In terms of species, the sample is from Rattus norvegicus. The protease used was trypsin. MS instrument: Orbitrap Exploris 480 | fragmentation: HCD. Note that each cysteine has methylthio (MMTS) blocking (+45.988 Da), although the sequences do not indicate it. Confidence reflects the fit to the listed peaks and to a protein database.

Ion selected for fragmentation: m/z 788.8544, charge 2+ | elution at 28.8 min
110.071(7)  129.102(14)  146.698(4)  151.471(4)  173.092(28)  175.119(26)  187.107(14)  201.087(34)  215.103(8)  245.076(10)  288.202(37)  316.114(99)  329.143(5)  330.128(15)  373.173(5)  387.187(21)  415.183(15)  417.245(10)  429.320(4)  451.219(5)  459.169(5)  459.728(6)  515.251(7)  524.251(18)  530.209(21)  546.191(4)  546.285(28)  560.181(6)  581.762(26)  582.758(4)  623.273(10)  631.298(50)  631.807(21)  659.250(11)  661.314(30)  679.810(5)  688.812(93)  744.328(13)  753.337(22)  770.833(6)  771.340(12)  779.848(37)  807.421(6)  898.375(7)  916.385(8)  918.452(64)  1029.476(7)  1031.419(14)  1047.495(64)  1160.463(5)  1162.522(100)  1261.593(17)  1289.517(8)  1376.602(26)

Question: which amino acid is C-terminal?
Residue: arginine (R).

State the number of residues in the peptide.
Length: 13 residues.

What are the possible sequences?
* AEDVDEKEDEELR 0.99

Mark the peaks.
ion	m/z
a2	173.092
y1	175.119
int. DV-CO	187.107
b2	201.087
int. DV	215.103
int. ED	245.076
y2	288.202
b3	316.114
int. DVD	330.128
int. DEK	373.173
a4	387.187
b4	415.183
y3	417.245
y7-NH3^2	451.219
int. EDVD	459.169
y7^2	459.728
y8-H2O^2	515.251
y8^2	524.251
b5	530.209
y4	546.285
y9^2	581.762
y10^2	631.298
b6	659.250
y5	661.314
y11-H2O^2	679.810
y11^2	688.812
y12-H2O^2	744.328
y12^2	753.337
parent-H2O^2	779.848
b8-H2O	898.375
b8	916.385
y7	918.452
y8-H2O	1029.476
b9	1031.419
y8	1047.495
b10	1160.463
y9	1162.522
y10	1261.593